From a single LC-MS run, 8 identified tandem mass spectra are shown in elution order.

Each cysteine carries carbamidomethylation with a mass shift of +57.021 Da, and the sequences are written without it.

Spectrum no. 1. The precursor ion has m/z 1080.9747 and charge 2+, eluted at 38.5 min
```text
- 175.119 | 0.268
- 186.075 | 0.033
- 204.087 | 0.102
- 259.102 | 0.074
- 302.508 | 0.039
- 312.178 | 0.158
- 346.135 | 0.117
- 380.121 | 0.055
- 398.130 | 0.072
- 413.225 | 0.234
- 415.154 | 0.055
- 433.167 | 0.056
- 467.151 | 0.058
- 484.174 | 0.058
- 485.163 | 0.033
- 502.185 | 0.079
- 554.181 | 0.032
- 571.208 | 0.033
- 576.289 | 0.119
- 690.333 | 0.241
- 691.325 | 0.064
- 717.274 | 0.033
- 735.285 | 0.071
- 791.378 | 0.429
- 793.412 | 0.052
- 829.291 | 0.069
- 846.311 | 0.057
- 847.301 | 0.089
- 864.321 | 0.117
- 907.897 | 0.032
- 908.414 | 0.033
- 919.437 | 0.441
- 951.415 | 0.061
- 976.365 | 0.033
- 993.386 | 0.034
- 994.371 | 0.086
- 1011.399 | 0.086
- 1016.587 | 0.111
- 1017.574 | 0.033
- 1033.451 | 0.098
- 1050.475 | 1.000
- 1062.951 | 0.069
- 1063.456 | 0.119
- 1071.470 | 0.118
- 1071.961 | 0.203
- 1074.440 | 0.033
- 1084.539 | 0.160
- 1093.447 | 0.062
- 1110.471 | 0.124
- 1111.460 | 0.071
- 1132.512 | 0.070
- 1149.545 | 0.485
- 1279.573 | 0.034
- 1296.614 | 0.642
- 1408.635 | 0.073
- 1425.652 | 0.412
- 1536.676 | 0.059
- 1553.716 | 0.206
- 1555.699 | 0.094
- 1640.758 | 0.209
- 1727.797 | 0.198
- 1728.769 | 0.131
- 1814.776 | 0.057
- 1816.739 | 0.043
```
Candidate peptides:
* SGNSSSSQEFVMQTNYTHR via the M+1 peak, 99%
Modified residues: none; Protein: Peroxisomal multifunctional enzyme type 2 (100123018, A0A7M7G8S9); Location: 306-324; Organism: Nasonia vitripennis
Annotation: 175.119 y1, 312.178 y2, 413.225 y3, 576.289 y4, 690.333 y5, 791.378 y6, 919.437 y7, 1050.475 y8, 1149.545 y9, 1296.614 y10, 1425.652 y11, 1553.716 y12, 1640.758 y13, 951.415 y16 2+, 259.102 b3, 346.135 b4, 433.167 b5, 735.285 b8, 1011.399 b10, 1110.471 b11, 1033.451 y8-NH3, 1132.512 y9-NH3, 1408.635 y11-NH3, 1536.676 y12-NH3, 415.154 b5-H2O, 502.185 b6-H2O, 717.274 b8-H2O, 847.301 b9-NH3, 993.386 b10-H2O, 994.371 b10-NH3, 1093.447 b11-NH3, 1071.470 precursor-H2O 2+, 1071.961 precursor-NH3 2+

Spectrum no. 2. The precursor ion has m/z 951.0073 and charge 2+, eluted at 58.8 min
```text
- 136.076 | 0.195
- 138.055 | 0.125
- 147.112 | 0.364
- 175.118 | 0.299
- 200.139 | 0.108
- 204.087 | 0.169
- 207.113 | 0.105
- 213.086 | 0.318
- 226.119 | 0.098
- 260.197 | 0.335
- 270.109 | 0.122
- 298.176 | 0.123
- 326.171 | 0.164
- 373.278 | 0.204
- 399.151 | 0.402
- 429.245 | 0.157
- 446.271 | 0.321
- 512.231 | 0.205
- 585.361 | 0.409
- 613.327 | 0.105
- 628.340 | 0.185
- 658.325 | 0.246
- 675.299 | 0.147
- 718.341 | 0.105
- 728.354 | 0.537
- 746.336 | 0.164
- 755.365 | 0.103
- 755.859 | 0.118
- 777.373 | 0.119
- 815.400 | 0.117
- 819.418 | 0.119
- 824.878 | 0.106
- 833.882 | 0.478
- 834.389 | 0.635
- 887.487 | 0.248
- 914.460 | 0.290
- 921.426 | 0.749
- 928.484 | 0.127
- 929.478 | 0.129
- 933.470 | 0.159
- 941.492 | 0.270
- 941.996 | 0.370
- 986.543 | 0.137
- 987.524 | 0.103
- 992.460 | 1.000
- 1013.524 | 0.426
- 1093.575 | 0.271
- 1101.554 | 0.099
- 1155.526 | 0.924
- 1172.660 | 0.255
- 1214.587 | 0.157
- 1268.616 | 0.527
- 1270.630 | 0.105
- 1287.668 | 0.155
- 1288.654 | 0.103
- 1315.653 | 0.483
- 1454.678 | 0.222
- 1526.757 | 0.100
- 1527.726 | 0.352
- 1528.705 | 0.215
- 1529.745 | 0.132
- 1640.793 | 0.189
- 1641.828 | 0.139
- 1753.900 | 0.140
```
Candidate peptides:
* REEVVDSVVSNTPDIIK via the M+1 peak, 99%
Modified residues: none; Protein: Alpha-taxilin (100122664, A0A7M7M1W5); Location: 530-546; Organism: Nasonia vitripennis
Annotation: 147.112 y1, 260.197 y2, 373.278 y3, 585.361 y5, 887.487 y8, 986.543 y9, 1172.660 y11, 1287.668 y12, 613.327 b5, 728.354 b6, 815.400 b7, 914.460 b8, 1013.524 b9, 1214.587 b11, 1315.653 b12, 658.325 b12 2+, 1527.726 b14, 1640.793 b15, 1753.900 b16, 1270.630 y12-NH3, 755.365 b14-H2O 2+, 755.859 b14-NH3 2+, 941.492 precursor-H2O 2+, 941.996 precursor-NH3 2+, 326.171 PDI internal

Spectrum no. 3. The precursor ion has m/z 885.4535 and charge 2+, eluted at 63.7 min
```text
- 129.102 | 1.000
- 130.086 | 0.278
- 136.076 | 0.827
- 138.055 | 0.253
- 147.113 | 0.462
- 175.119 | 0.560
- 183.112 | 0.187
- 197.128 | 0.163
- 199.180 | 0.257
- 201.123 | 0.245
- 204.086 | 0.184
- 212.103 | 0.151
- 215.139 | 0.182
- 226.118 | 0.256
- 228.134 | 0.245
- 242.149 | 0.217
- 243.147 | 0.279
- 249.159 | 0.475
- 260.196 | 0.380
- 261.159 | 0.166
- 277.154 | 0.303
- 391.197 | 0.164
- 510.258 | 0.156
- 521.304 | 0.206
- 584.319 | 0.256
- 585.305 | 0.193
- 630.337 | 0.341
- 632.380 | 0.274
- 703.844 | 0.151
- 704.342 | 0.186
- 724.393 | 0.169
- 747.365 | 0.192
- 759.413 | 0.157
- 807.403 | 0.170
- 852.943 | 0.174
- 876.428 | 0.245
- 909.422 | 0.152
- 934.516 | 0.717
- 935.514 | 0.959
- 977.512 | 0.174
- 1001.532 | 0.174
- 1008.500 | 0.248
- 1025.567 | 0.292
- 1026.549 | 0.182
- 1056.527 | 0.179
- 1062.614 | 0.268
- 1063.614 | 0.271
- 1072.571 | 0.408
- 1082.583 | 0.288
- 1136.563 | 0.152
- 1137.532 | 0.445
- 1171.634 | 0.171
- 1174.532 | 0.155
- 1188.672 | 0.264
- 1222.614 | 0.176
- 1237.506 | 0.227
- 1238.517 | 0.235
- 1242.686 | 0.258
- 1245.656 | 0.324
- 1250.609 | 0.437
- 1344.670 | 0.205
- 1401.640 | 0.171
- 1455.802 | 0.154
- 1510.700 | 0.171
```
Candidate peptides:
* YLNKLEVEEFEDIK via the M+1 peak, 98%
Modified residues: none; Protein: Protein SET (100118216, A0A7M7G4G2); Location: 108-121; Organism: Nasonia vitripennis
Annotation: 147.113 y1, 260.196 y2, 909.422 y7, 1008.500 y8, 1137.532 y9, 1250.609 y10, 277.154 b2, 391.197 b3, 632.380 b5, 129.102 y1-H2O, 130.086 y1-NH3, 249.159 a2, 876.428 precursor-NH3 2+, 136.076 Y immonium

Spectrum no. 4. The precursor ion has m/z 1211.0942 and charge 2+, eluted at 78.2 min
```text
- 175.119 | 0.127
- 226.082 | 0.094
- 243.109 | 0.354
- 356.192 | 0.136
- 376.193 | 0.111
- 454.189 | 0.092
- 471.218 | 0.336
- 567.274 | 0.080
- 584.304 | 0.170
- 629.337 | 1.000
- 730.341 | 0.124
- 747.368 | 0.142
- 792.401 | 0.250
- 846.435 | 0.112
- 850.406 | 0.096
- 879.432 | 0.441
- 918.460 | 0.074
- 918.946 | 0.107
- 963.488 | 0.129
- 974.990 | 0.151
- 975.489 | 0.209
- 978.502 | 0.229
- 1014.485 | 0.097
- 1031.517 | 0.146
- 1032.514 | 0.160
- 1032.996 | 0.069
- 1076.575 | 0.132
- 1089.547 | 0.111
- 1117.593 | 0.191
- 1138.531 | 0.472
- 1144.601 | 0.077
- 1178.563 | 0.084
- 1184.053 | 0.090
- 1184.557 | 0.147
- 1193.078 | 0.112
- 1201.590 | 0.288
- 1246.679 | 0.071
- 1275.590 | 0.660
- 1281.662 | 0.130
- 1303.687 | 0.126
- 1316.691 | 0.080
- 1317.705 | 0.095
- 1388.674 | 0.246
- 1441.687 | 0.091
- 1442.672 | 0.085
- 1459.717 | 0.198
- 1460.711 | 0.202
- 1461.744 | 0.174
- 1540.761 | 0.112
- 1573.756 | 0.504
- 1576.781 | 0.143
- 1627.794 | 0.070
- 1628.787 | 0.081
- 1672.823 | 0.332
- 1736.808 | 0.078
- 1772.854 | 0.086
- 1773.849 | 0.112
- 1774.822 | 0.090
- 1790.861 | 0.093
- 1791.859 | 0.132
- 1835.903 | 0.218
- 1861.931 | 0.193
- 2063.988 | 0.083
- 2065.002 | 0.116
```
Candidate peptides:
* NQLDLYVNALHCVSYPGVNSR via the M+2 peak, 99%
Modified residues: only the fixed ones; Protein: Isopropylmalate dehydrogenase-like domain-containing protein (100115918, A0A7M7G1W7); Location: 136-156; Organism: Nasonia vitripennis
Annotation: 175.119 y1, 376.193 y3, 629.337 y6, 792.401 y7, 879.432 y8, 978.502 y9, 1138.531 y10, 1275.590 y11, 1388.674 y12, 1459.717 y13, 1573.756 y14, 1672.823 y15, 1835.903 y16, 974.990 y17 2+, 2063.988 y18, 243.109 b2, 356.192 b3, 471.218 b4, 584.304 b5, 747.368 b6, 846.435 b7, 1031.517 b9, 1144.601 b10, 1281.662 b11, 1441.687 b12, 1540.761 b13, 1627.794 b14, 1790.861 b15, 226.082 b2-NH3, 454.189 b4-NH3, 567.274 b5-NH3, 730.341 b6-NH3, 1014.485 b9-NH3, 1772.854 b15-H2O, 1201.590 precursor-NH3 2+, 975.489 y17 2+ M+1, 1032.514 b9 M+1, 1460.711 y13 M+1, 1628.787 b14 M+1, 1773.849 b15-H2O M+1, 1791.859 b15 M+1, 2065.002 y18 M+1

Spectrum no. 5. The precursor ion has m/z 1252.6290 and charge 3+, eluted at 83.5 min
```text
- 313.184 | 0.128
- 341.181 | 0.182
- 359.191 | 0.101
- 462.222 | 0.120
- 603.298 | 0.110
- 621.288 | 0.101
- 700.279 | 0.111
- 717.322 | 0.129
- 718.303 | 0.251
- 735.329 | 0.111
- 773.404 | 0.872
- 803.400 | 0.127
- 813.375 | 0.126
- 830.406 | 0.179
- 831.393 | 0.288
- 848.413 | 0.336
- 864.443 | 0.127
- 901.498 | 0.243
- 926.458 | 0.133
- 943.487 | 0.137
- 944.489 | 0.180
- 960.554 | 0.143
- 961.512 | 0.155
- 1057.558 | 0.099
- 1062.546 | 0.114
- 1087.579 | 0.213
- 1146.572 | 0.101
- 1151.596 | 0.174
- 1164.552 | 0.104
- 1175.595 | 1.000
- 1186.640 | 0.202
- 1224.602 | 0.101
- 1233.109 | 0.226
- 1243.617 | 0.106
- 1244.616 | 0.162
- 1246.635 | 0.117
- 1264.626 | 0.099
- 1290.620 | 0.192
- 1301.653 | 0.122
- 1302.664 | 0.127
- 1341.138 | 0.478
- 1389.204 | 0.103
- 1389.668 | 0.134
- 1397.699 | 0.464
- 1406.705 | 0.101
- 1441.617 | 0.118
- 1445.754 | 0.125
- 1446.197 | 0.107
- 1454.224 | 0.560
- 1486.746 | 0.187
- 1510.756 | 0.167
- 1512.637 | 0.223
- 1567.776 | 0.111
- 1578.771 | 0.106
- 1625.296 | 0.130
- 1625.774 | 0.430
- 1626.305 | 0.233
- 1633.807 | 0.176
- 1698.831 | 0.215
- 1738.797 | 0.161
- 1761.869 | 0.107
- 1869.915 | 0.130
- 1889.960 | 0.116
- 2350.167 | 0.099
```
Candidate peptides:
* SGTIFDNILLTDDPEYAKQFGQDVWKPTIEGEK via the M+1 peak, 99%
Modified residues: none; Protein: Calreticulin (A0A7M6UNP1); Location: 322-354; Organism: Nasonia vitripennis
Annotation: 462.222 y4, 773.404 y7, 901.498 y8, 1087.579 y9, 1186.640 y10, 1301.653 y11, 1486.746 y13, 1633.807 y14, 1761.869 y15, 1889.960 y16, 1062.546 y18 2+, 2350.167 y20, 1175.595 y20 2+, 1233.109 y21 2+, 1290.620 y22 2+, 1341.138 y23 2+, 1397.699 y24 2+, 1454.224 y25 2+, 1510.756 y26 2+, 1567.776 y27 2+, 1625.296 y28 2+, 1698.831 y29 2+, 359.191 b4, 621.288 b6, 735.329 b7, 848.413 b8, 961.512 b9, 1224.602 y21-NH3 2+, 341.181 b4-H2O, 717.322 b7-H2O, 718.303 b7-NH3, 830.406 b8-H2O, 831.393 b8-NH3, 943.487 b9-H2O, 944.489 b9-NH3, 1057.558 b10-NH3, 1246.635 precursor-NH3 3+, 1302.664 y11 M+1

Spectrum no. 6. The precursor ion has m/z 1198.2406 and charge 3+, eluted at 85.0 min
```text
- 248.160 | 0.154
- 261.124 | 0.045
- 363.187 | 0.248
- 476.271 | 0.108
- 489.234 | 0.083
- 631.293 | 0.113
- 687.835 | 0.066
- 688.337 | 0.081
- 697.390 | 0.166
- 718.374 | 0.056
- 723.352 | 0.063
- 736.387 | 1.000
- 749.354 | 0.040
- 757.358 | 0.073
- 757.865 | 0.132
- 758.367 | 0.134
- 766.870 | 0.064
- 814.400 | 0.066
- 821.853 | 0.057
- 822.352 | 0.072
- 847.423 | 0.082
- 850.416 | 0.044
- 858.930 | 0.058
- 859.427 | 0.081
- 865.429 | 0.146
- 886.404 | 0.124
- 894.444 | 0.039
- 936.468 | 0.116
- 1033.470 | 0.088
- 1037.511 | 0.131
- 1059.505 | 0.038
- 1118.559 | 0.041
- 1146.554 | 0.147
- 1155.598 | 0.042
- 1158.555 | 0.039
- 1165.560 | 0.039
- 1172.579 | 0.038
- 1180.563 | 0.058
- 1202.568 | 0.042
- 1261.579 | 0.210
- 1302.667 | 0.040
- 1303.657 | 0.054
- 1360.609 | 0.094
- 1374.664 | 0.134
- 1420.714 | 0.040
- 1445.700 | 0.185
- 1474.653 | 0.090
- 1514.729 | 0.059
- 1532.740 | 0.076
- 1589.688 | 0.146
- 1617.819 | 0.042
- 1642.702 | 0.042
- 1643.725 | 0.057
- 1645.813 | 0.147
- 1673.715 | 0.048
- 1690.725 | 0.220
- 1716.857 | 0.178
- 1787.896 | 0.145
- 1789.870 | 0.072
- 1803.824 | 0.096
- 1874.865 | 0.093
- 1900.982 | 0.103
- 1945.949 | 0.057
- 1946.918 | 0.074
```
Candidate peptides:
* ARAENSQEFLDLASLAALTDNYCTAEPYIDTK via the M+2 peak, 99%
Modified residues: only the fixed ones; Protein: ATP-grasp domain-containing protein (A0A7M7QMB8); Location: 244-275; Organism: Nasonia vitripennis
Annotation: 248.160 y2, 363.187 y3, 476.271 y4, 736.387 y6, 865.429 y7, 936.468 y8, 1037.511 y9, 1360.609 y11, 1474.653 y12, 1589.688 y13, 1690.725 y14, 1803.824 y15, 1165.560 y21 2+, 757.358 b7, 886.404 b8, 1033.470 b9, 1146.554 b10, 1261.579 b11, 631.293 b11 2+, 1374.664 b12, 687.835 b12 2+, 1445.700 b13, 723.352 b13 2+, 1532.740 b14, 766.870 b14 2+, 1645.813 b15, 1716.857 b16, 858.930 b16 2+, 1787.896 b17, 894.444 b17 2+, 1900.982 b18, 718.374 y6-H2O, 847.423 y7-H2O, 1514.729 b14-H2O, 757.865 b14-H2O 2+, 814.400 b15-H2O 2+, 850.416 b16-NH3 2+, 1118.559 a10, 1617.819 a15, 261.124 PY internal, 489.234 PYID internal, 688.337 b12 2+ M+1, 758.367 b14-H2O 2+ M+1, 859.427 b16 2+ M+1

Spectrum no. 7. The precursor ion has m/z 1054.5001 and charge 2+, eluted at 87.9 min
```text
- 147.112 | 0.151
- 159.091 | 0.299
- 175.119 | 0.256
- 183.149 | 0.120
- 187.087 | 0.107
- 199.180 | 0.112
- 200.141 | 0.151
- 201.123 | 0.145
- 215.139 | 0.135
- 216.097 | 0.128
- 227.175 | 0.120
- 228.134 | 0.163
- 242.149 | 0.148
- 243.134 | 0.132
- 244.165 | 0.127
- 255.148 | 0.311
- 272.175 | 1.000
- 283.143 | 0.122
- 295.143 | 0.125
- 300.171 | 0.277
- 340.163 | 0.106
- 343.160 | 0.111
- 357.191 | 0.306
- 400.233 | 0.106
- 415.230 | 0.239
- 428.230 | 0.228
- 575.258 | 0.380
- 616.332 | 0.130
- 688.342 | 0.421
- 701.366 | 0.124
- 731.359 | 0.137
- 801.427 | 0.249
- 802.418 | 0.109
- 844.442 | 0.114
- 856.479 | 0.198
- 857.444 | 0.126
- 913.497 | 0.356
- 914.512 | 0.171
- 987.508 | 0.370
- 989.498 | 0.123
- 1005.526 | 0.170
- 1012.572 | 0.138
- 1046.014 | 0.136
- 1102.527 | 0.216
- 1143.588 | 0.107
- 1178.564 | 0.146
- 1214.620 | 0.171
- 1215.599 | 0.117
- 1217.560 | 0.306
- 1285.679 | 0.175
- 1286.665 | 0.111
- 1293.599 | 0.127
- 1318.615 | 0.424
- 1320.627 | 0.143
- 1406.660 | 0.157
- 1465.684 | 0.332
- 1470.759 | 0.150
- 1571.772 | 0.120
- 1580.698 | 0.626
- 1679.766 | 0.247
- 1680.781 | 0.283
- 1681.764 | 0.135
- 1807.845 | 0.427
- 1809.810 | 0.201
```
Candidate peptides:
* WIGAVDFTDDWLLCGGGPK via the M+1 peak, 99%
Modified residues: only the fixed ones; Protein: THO complex subunit 6 (A0A7M7G349); Location: 220-238; Organism: Nasonia vitripennis
Annotation: 147.112 y1, 244.165 y2, 415.230 y5, 575.258 y6, 688.342 y7, 801.427 y8, 987.508 y9, 1102.527 y10, 1217.560 y11, 1318.615 y12, 1465.684 y13, 1580.698 y14, 1679.766 y15, 1807.845 y17, 300.171 b2, 357.191 b3, 428.230 b4, 272.175 a2, 400.233 a4, 199.180 LL-CO internal, 227.175 LL internal, 228.134 GAV internal, 242.149 IGA internal, 343.160 GAVD internal, 159.091 W immonium, 1680.781 y15 M+1

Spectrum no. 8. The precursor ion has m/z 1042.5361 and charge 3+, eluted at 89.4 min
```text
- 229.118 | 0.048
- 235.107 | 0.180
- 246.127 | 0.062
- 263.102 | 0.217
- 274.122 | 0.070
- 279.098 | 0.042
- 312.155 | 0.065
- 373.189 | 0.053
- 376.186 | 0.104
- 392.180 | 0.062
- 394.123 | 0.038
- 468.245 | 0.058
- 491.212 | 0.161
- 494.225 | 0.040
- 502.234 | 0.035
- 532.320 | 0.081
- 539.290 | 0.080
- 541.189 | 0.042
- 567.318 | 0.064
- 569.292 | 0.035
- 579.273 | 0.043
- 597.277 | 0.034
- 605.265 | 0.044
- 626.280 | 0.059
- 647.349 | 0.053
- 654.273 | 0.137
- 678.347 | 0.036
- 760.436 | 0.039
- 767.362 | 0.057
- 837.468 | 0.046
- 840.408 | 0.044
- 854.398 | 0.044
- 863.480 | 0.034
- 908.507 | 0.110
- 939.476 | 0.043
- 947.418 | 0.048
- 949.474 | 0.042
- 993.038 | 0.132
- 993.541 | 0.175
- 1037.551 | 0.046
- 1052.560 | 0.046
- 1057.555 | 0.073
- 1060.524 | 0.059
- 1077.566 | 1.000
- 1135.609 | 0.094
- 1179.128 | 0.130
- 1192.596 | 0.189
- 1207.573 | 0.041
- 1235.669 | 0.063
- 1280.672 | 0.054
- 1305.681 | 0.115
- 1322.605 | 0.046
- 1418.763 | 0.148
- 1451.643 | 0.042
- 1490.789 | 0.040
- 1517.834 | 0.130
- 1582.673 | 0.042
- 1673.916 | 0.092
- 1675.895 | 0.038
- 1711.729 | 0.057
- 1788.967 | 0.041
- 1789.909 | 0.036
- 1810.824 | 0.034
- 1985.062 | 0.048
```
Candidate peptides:
* DFIDYLSGVEPVDGVVLLDPGYIDTQRK via the M+2 peak, 99%
Modified residues: none; Protein: Arrestin C-terminal-like domain-containing protein (A0A7M7QWR0); Location: 25-52; Organism: Nasonia vitripennis
Annotation: 532.320 y4, 647.349 y5, 760.436 y6, 1077.566 y9, 539.290 y9 2+, 1192.596 y10, 1305.681 y11, 1418.763 y12, 1517.834 y13, 1673.916 y15, 837.468 y15 2+, 1788.967 y16, 1985.062 y18, 993.038 y18 2+, 1057.555 y19 2+, 1135.609 y21 2+, 1179.128 y22 2+, 1235.669 y23 2+, 263.102 b2, 376.186 b3, 491.212 b4, 654.273 b5, 767.362 b6, 854.398 b7, 1060.524 y9-NH3, 235.107 a2, 626.280 a5, 229.118 ID internal, 279.098 DY internal, 312.155 PVD internal, 392.180 IDY internal, 468.245 PVDGV internal, 567.318 PVDGVV internal, 993.541 y18 2+ M+1

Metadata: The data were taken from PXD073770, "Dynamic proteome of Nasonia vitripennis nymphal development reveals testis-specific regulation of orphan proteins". Organism(s): Nasonia vitripennis. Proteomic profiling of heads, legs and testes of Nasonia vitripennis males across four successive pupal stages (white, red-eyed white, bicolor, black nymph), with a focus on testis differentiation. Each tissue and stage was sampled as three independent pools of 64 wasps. Cleaved with trypsin. Which instrument? Q Exactive HF.